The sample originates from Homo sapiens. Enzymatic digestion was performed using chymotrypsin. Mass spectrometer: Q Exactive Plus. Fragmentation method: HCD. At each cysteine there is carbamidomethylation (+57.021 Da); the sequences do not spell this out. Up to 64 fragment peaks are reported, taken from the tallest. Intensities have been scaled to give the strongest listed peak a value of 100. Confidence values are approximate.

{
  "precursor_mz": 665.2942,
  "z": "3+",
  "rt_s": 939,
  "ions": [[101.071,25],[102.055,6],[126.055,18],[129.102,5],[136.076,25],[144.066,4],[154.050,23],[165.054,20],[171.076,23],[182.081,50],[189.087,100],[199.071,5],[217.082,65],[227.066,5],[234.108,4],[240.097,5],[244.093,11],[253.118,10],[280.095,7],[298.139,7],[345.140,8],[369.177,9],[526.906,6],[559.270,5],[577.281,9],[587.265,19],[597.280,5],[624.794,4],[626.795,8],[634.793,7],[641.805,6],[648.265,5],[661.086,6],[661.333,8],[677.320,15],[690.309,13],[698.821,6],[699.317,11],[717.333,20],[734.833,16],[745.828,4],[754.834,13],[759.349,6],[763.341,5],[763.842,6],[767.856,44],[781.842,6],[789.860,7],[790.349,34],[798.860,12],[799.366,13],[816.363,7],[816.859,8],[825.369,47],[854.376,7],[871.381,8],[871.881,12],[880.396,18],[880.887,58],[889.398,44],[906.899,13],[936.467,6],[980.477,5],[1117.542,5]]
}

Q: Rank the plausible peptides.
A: SEQDTGQMHRQKADEAY [99%]

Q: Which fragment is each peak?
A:
mz,ion
101.071,immonium Q
102.055,immonium E
136.076,immonium Y
182.081,y1
189.087,a2
199.071,b2-H2O
217.082,b2
244.093,int QD
253.118,y2
345.140,b3
559.270,y9++
624.794,y10++
717.333,y12++
759.349,y13-NH3++
767.856,y13++
816.363,y14-H2O++
816.859,y14-NH3++
825.369,y14++
871.381,b15++
871.881,b15++ M+1
880.396,y15-H2O++
880.887,y15-NH3++
889.398,y15++
906.899,b16++
980.477,y8
1117.542,y9

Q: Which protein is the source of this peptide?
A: Pyruvate carboxylase, mitochondrial (PC, P11498), residues 68 to 84.

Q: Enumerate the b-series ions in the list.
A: b2, b3, b15 and b16.

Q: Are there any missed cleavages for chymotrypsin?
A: There are none.